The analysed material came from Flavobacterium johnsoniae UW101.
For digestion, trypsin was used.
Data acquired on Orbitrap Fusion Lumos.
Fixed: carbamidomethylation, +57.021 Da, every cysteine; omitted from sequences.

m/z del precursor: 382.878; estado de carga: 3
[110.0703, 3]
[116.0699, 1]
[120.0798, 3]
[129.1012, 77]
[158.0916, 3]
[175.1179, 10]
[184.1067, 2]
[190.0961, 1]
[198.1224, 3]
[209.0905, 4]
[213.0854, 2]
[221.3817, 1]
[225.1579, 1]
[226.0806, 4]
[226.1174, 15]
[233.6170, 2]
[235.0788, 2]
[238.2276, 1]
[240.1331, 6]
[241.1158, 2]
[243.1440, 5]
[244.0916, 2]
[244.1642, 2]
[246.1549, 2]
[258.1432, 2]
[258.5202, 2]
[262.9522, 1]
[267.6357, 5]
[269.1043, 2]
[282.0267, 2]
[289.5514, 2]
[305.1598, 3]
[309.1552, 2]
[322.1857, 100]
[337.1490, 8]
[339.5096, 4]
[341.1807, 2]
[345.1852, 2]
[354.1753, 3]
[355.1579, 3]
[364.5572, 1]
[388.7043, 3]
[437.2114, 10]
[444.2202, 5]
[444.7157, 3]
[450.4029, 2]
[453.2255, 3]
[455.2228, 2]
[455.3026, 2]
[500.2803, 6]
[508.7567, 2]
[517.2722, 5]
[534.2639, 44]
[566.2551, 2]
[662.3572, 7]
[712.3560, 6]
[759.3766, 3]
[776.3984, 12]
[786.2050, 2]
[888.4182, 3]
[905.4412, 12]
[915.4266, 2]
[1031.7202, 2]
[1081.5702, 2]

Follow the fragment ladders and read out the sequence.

The precursor, m/z 382.878 with charge state 3+, has neutral mass 1145.612 Da.

y ions, from the C-terminus, starting at water plus a proton (19.018):
y1 175.1179: +156.1001 = R
y2 322.1857: +147.0678 = F
y3 437.2114: +115.0257 = D
y4 534.2639: +97.0525 = P
y5 662.3572: +128.0933 = K
y6 776.3984: +114.0412 = N
y7 905.4412: +129.0428 = E
From the final y ion to the whole peptide (MH+): 241.18 = a gap consistent with K + L/I

Result: <241.18>ENKPDFR, incomplete where a mass is shown.

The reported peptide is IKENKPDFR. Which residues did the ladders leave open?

- IK: calculated 241.179, observed 241.18
Total: 1145.619 Da calculated, 1145.612 Da from the precursor.

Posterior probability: 99%
Annotated peaks:
120.0798,imm(F)
158.0916,y(1)-NH3
175.1179,y(1)
213.0854,int. PD
225.1579,b(2)-NH3
226.0806,int. EN-H2O
240.1331,int. KE-H2O
243.1440,int. NK
244.0916,int. EN
258.1432,int. KE
267.6357,y(4)^2
305.1598,y(2)-NH3
322.1857,y(2)
341.1807,int. KPD
345.1852,y(8)^3
388.7043,y(6)^2
437.2114,y(3)
444.2202,y(7)-H2O^2
444.7157,y(7)-NH3^2
453.2255,y(7)^2
455.2228,int. NKPD
500.2803,int. KENK
508.7567,y(8)-NH3^2
517.2722,y(8)^2
534.2639,y(4)
662.3572,y(5)
759.3766,y(6)-NH3
776.3984,y(6)
888.4182,y(7)-NH3
905.4412,y(7)